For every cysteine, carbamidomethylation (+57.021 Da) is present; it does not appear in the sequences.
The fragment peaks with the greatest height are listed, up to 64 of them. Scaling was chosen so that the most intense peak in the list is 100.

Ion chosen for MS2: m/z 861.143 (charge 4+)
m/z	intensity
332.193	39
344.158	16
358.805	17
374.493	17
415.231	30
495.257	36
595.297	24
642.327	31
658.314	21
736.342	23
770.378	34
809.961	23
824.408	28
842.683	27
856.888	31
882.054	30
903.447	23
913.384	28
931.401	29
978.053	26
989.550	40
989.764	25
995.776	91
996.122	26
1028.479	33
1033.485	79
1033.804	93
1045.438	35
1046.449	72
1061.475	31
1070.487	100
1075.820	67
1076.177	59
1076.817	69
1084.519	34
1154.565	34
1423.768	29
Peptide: NTQLINDGFQRFRATEDCGTADCQFYGQK with an M+1 precursor
How sure: fairly high
Elemental formula: C145H218N44O50S2 | Calculated mass: 3439.5310 Da | Explained intensity: 25% | Species: Homo sapiens | Observed mass: 3440.543 Da (M+1 peak)
Assignments:
332.193  y3
344.158  b3
495.257  y4
642.327  y5
770.378  y6
913.384  y7-NH3
1045.438  y8
1046.449  y8 isotope
1075.820  y27 3+

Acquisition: Sample species: Homo sapiens. Sample conditions: strain: U2OS; treatment: hydroxyurea; time: 2 h; extract: His10-SUMO-2 conjugate purification (denaturing). Digestion: trypsin. Fragmentation | HCD.